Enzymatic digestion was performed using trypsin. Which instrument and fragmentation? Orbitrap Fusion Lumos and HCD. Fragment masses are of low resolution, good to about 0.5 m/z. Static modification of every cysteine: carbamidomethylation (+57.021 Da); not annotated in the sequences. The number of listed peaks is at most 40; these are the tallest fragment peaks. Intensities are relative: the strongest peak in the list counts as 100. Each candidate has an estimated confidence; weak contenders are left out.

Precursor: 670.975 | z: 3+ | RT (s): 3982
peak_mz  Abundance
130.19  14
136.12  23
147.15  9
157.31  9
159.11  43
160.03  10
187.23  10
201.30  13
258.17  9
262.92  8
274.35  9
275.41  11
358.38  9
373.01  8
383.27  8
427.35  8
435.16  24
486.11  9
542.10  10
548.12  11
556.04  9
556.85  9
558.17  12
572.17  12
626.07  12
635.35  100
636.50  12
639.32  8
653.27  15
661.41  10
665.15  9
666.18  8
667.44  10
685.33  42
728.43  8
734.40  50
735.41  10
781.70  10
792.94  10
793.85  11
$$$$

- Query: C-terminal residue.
  Lysine [K].

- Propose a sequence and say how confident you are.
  {"IPDTEEYQDWVSLCQK": "99%"}

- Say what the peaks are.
  imm(Y) at 136.12, y1 at 147.15, imm(W) at 159.11, y2-NH3 at 258.17, b4 at 427.35, y3 at 435.16, y5 at 635.35, y5 iso1 at 636.50, b10(2+) at 639.32, precursor-H2O(3+) at 665.15, b6 at 685.33, y11(2+) at 728.43, y6 at 734.40, y6 iso1 at 735.41, y12(2+) at 792.94